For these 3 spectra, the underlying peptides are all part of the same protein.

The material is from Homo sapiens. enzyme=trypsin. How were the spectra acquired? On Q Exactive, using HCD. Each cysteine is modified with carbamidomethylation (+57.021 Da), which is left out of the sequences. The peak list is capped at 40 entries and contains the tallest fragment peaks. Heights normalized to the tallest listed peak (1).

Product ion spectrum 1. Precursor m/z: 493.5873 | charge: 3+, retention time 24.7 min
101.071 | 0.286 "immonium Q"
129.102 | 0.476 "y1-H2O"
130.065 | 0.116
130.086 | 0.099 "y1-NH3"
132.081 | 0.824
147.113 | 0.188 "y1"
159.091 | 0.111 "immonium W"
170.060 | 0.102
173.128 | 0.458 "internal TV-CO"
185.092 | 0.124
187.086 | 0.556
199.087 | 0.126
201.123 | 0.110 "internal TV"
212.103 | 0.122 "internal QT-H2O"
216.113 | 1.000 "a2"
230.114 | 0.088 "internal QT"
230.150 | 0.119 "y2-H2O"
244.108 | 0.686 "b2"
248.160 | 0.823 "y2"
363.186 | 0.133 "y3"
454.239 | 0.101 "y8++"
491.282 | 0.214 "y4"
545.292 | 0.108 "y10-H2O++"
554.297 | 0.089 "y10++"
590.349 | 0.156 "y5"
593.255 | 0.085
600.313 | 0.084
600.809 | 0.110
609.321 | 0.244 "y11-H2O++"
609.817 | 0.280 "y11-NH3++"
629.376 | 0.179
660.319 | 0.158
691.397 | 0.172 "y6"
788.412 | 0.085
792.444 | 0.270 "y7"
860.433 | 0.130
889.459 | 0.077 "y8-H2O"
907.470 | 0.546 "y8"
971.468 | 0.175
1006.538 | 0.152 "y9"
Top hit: GWQTVDTTVKDTK (99%)

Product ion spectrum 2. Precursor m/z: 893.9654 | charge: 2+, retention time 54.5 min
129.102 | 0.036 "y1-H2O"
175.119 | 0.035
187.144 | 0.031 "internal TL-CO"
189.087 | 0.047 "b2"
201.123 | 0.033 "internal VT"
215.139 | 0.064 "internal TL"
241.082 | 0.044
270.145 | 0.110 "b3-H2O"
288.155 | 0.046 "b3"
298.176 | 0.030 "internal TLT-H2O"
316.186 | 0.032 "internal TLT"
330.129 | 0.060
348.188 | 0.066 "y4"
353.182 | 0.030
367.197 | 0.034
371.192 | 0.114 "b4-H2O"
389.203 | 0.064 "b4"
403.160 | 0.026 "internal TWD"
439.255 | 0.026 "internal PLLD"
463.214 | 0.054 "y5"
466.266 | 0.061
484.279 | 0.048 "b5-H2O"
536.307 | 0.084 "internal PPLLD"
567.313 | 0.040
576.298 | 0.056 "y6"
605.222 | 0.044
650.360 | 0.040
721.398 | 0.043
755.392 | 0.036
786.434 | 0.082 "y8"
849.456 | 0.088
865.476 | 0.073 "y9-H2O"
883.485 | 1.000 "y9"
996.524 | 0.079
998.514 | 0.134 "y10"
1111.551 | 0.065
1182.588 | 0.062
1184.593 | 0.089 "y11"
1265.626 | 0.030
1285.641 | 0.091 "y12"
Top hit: TSVTLTWDPPLLDGGSK (99%)

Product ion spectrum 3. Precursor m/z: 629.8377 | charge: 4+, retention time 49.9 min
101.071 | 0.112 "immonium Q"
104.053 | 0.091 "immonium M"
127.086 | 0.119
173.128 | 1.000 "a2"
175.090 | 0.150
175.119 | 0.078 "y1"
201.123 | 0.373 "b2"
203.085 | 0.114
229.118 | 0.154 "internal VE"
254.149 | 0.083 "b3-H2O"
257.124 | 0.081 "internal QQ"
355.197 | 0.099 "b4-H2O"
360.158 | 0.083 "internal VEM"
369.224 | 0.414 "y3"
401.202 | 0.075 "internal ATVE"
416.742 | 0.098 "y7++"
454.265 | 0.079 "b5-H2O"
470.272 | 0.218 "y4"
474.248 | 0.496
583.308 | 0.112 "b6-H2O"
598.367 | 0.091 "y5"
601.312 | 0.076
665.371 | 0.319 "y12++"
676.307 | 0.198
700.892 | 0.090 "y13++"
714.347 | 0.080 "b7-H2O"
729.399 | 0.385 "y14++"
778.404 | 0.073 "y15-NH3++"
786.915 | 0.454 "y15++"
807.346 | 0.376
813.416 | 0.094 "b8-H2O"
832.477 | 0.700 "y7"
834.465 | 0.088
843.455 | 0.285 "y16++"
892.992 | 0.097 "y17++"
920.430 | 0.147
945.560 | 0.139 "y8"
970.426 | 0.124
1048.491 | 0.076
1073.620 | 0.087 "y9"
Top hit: SIATVEMVIDGAAGQQLPHKTPPR (99%)
Probably co-isolated: AMADPEVQQIMSDPAMR [z=3] - b2 = 203.09, y4 = 474.25, y6 = 676.31, y7 = 807.35, y8 = 920.43, b9 = 970.43, y9 = 1048.49

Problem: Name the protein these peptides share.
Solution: Titin (TTN, Q8WZ42).